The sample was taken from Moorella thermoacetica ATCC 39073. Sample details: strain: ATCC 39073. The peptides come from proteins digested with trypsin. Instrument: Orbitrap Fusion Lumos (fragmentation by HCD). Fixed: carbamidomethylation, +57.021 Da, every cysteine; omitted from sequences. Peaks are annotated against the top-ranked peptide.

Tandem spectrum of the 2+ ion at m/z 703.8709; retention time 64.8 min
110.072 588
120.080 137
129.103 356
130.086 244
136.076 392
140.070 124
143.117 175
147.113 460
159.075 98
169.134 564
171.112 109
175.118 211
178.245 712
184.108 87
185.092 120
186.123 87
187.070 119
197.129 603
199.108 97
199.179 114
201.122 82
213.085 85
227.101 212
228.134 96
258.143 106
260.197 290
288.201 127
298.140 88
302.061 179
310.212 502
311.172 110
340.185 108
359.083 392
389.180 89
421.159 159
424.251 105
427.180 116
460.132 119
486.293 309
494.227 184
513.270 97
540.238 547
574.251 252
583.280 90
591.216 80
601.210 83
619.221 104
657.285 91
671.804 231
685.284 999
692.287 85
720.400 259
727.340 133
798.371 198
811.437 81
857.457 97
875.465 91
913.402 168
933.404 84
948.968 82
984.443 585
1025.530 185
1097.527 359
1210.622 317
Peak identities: 147.113 [y1 +K] | 583.280 [y5] | 727.340 [y7 +GS] | 798.371 [y8 +A] | 913.402 [y9 +D] | 984.443 [y10 +A] | 1097.527 [y11 +I] | 1210.622 [y12 +L] | 197.129 [b2 +PV] | 310.212 [b3 +L] | 129.103 [y1-H2O] | 130.086 [y1-NH3] | 201.122 [y2-NH3] | 169.134 [a2] | 136.076 [Y immonium]
Proposed peptides:
#1 PVLIADAGSMYAAK: high, 99%
Mods: none | Elemental formula: C63H103N15O19S | Theoretical neutral mass: 1405.7275 Da | Mass error: -0.2 ppm | Share of listed intensity explained: 36% | Protein match: Sugar kinase (Moth_1440, Q2RII8) | Organism: Moorella thermoacetica | Order not shown by the fragments: P1-V2, G8-S9, M10-A13